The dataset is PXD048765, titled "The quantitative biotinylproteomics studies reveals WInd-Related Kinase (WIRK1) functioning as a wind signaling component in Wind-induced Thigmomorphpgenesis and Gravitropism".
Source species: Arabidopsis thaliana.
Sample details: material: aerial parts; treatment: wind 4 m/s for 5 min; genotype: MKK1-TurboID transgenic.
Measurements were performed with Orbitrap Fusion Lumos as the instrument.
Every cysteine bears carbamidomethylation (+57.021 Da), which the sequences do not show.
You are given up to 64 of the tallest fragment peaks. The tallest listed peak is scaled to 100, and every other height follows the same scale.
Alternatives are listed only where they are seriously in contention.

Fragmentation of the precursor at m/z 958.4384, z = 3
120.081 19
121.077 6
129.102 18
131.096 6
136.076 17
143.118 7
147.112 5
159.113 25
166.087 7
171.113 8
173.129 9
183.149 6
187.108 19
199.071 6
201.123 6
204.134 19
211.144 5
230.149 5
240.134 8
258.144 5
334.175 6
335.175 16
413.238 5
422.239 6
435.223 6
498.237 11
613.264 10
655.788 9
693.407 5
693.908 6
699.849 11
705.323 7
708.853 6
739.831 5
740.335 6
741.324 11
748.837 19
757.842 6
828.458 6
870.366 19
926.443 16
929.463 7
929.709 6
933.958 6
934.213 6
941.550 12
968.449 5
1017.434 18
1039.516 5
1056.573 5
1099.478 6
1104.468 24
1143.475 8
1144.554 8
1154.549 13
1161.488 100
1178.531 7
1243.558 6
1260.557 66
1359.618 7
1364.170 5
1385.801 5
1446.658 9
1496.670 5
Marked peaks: 147.112 is y1 +K, 204.134 is y2 +G, 335.175 is y3 +M, 498.237 is y4 +Y, 613.264 is y5 +D, 741.324 is y6 +Q, 870.366 is y7 +E, 1017.434 is y8 +F, 1104.468 is y9 +S, 1161.488 is y10 +G, 1260.557 is y11 +V, 1359.618 is y12 +V, 1446.658 is y13 +S, 187.108 is b2 +SV, 334.175 is b3 +F, 435.223 is b4 +T, 926.443 is b8, 1039.516 is b9 +L, 1154.549 is b10 +D, 757.842 is b14(2+), 129.102 is y1-H2O, 1143.475 is y10-H2O, 828.458 is b8-H3PO4, 941.550 is b9-H3PO4, 1056.573 is b10-H3PO4, 705.323 is b13-H2O(2+), 1496.670 is b14-H2O, 708.853 is b14-H3PO4(2+), 748.837 is b14-H2O(2+), 159.113 is a2, 230.149 is internal TK, 120.081 is immonium F, 136.076 is immonium Y
Peptide candidates:
1) SVFTKS(ph)PVLDGSESVVGSFEQDYMGK - high, 98%
Theoretical neutral mass: 2872.2878 Da | Intensity explained: 73% | Bond coverage: 19 of 25 | Stretches of unproven order: S1-V2, K5-V8, G11-E13